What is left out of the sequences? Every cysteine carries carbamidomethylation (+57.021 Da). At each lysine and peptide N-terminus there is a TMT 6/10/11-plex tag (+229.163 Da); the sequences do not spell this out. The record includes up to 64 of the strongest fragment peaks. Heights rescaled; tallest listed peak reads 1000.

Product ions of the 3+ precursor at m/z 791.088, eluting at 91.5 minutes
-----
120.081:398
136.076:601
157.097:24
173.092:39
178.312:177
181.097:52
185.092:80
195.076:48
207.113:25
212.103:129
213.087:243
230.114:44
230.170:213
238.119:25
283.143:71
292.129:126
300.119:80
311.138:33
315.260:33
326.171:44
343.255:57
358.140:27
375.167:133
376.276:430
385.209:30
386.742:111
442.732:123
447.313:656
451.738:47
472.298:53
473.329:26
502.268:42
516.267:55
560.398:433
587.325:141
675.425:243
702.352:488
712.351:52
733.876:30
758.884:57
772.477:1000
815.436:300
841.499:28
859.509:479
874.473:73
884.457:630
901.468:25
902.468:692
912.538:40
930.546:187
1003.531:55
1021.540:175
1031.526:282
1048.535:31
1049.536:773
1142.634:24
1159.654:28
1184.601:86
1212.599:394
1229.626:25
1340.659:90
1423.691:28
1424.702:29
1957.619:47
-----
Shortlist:
1. LEDDLSFYQTASPDIAK: firm, 99%
Explained intensity: 90% | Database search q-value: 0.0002 | From protein: Protein disulfide isomerase-like 1-3 (PDIL1-3, Q8VX13) | Residues: 248-264 | Organism: Arabidopsis thaliana | Observed mass: 2370.242 Da | Residues whose order the peaks leave open: none
Explained peaks: 120.08 immonium F, 136.08 immonium Y, 157.10 internal SP-CO, 173.09 internal TA, 185.09 internal SP, 212.10 internal QT-H2O, 213.09 internal PD, 230.11 internal QT, 230.17 tag ion, 283.14 internal FY-CO, 292.13 internal YQ, 300.12 internal SPD, 311.14 internal FY, 315.26 a1, 326.17 internal PDI, 343.26 b1, 376.28 y1, 386.74 y5^2, 447.31 y2, 472.30 b2, 560.40 y3, 587.33 b3, 675.43 y4, 702.35 b4, 772.48 y5, 815.44 b5, 841.50 y6-H2O, 859.51 y6, 874.47 a6, 884.46 b6-H2O, 902.47 b6, 912.54 y7-H2O, 930.55 y7, 1021.54 a7, 1031.53 b7-H2O, 1049.54 b7, 1142.63 y9-NH3, 1159.65 y9, 1184.60 a8, 1212.60 b8, 1340.66 b9, 1423.69 b10-H2O, 1424.70 b10-H2O isotope

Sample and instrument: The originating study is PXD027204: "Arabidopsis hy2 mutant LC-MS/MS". In terms of species, the sample is from Arabidopsis thaliana. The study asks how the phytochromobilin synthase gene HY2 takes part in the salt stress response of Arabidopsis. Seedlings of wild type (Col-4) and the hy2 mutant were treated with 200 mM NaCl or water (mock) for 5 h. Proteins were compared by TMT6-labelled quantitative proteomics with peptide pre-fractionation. The digest was prepared with trypsin. Data were collected with HCD fragmentation on Orbitrap Fusion Lumos.